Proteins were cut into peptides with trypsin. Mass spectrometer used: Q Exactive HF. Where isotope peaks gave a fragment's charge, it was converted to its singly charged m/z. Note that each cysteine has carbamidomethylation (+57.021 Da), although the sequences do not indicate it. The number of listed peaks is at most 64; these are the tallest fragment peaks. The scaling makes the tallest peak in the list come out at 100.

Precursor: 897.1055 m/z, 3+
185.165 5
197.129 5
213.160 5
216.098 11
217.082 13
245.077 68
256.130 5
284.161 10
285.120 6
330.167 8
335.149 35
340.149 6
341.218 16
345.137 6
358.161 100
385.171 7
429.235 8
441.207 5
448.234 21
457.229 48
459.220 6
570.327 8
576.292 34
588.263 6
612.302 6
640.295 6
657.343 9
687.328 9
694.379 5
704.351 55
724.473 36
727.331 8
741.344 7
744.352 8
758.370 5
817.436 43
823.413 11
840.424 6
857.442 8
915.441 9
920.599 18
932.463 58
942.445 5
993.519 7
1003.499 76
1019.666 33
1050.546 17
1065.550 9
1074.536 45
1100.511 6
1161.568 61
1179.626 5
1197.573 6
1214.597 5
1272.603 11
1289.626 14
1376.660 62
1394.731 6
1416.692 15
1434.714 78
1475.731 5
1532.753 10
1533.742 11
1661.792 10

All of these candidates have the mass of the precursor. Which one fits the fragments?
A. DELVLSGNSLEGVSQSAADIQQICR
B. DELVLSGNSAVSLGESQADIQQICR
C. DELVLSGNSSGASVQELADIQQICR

A
Matched b and y ion counts: 20 for A, 12 for B and 12 for C.

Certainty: 99%
Peak assignments: y2 = 335.149; y3 = 448.234; y4 = 576.292; y5 = 704.351; y6 = 817.436; y7 = 932.463; y8 = 1003.499; y9 = 1074.536; y10 = 1161.568; y11 = 1289.626; y12 = 1376.660; y13 = 1475.731; y14 = 1532.753; y15 = 1661.792; b2 = 245.077; b3 = 358.161; b4 = 457.229; b6 = 657.343; b9 = 915.441; b12 = 1214.597; y5-NH3 = 687.328; y11-NH3 = 1272.603; y14-NH3^2 = 758.370; b3-H2O = 340.149; b12-NH3 = 1197.573; a2 = 217.082; a3 = 330.167; a4 = 429.235; internal LV-CO = 185.165; internal LV = 213.160; internal SQ = 216.098